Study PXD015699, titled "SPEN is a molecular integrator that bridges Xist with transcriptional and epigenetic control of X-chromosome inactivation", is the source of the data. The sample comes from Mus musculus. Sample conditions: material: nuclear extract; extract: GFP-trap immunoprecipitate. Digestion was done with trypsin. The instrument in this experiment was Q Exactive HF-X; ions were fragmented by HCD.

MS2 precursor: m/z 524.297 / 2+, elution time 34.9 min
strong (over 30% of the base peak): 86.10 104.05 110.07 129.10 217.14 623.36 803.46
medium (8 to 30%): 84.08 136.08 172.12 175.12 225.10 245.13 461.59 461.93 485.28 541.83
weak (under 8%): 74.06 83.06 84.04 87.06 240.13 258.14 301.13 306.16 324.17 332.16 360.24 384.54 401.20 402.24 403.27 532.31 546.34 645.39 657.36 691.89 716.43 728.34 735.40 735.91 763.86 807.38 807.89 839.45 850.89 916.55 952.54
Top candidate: MISAIEKQK
Assignment confidence: firm
Other contenders: none in contention
Monoisotopic mass: 1046.5794 Da
Intensity explained: 58%
Bond coverage: 6 of 8
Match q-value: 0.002
From protein: Splicing factor 3B subunit 3 (Sf3b3, Q921M3)
Species: Mus musculus
Precursor neutral mass: 1046.579 Da
Specificity: one end was not made by the enzyme
Order taken from the database: K7-K9
Labelled peaks: a2 = 217.14 | immonium L/I = 86.10 | immonium M = 104.05 | y1-H2O = 129.10 | y7 = 803.46 | immonium K-NH3 = 84.08 | b2 = 245.13 | y7++ = 402.24 | y3 = 403.27 | y2-NH3 = 258.14 | immonium E-H2O = 84.04 | y4 = 532.31 | y5 = 645.39 | y6 = 716.43 | internal SAIE = 401.20 | y8 = 916.55 | b3 = 332.16